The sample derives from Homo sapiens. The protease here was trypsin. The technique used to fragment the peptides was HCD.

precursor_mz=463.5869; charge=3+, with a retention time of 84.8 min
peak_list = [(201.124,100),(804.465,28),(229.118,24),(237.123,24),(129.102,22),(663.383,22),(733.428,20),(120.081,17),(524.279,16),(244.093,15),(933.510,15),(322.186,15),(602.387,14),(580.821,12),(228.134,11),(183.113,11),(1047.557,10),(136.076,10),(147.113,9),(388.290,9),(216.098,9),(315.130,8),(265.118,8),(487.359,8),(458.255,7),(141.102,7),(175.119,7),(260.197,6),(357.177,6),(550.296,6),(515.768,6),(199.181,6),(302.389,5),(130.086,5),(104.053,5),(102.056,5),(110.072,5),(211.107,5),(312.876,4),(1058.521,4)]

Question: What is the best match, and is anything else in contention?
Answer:
1. DLINEAMDVKLK | 0.99

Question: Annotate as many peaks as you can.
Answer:
* 147.113 = y1
* 260.197 = y2
* 388.290 = y3
* 487.359 = y4
* 602.387 = y5
* 733.428 = y6
* 804.465 = y7
* 933.510 = y8
* 1047.557 = y9
* 524.279 = y9++
* 580.821 = y10++
* 229.118 = b2
* 129.102 = y1-H2O
* 130.086 = y1-NH3
* 458.255 = y8-H2O++
* 515.768 = y9-NH3++
* 211.107 = b2-H2O
* 201.124 = a2
* 216.098 = int NE-CO
* 228.134 = int IN
* 244.093 = int NE
* 315.130 = int NEA
* 357.177 = int INE
* 102.056 = imm(E)
* 104.053 = imm(M)

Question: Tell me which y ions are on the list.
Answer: y1, y2, y3, y4, y5, y6, y7, y8, y9 and y10.

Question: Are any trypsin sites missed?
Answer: 1, located after K10.

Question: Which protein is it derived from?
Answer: Serine/threonine-protein kinase 4 (STK4, Q13043), residues 292 to 303.